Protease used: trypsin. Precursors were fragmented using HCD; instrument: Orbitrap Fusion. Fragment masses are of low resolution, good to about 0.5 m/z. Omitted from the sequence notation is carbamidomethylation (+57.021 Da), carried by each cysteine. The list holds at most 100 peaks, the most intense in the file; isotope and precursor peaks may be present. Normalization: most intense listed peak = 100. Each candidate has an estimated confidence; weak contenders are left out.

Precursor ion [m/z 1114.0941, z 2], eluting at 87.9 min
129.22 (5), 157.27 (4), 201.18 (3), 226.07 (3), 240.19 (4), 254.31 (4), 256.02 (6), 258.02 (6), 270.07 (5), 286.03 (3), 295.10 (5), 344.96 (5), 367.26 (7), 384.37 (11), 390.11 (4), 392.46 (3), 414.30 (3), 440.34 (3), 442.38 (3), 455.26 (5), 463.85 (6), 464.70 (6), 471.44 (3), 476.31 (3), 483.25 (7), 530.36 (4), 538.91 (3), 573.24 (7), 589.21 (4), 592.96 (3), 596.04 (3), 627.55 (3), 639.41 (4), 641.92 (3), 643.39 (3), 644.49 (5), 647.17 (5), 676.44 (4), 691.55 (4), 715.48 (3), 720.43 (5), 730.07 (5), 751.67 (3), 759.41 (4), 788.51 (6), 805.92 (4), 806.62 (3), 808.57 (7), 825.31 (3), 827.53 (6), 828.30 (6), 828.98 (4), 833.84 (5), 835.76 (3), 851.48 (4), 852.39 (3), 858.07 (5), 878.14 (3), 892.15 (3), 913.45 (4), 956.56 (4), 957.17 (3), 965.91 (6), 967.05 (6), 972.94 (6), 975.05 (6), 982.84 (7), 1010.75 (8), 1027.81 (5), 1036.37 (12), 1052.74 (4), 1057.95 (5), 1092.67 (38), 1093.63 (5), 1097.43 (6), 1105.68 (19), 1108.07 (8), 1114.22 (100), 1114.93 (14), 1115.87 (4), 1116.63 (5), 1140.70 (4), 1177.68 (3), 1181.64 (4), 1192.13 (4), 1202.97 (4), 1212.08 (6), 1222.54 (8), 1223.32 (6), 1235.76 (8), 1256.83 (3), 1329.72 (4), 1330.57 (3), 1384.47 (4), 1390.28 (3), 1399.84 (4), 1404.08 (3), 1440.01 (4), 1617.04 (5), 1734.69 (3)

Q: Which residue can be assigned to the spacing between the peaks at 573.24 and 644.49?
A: The gap equals 71.25 and corresponds to alanine (A), which has a residue mass of 71.04.

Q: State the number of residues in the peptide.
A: 21 amino acid residues.

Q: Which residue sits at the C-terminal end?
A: Lysine, K.

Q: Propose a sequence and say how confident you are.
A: [Carbamyl]-ILNVEDTPSKAEVSGAEALLK
Probability correct: 0.90

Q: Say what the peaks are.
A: 573.24 [y5] | 644.49 [y6] | 788.51 [y8] | 1399.84 [y14] | 808.57 [y16^2] | 1036.37 [y20^2] | 157.27 [b1] | 270.07 [b2] | 384.37 [b3] | 483.25 [b4] | 828.30 [b7] | 1140.70 [b10] | 367.26 [b3-17] | 455.26 [a4]

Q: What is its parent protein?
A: Glutathione-dependent peroxiredoxin (BK022_06825, A0A1S1P7G3), residues 138 to 158.

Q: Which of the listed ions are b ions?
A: b1, b2, b3, b4, b7 and b10.

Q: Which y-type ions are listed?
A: y5, y6, y8, y14, y16 and y20.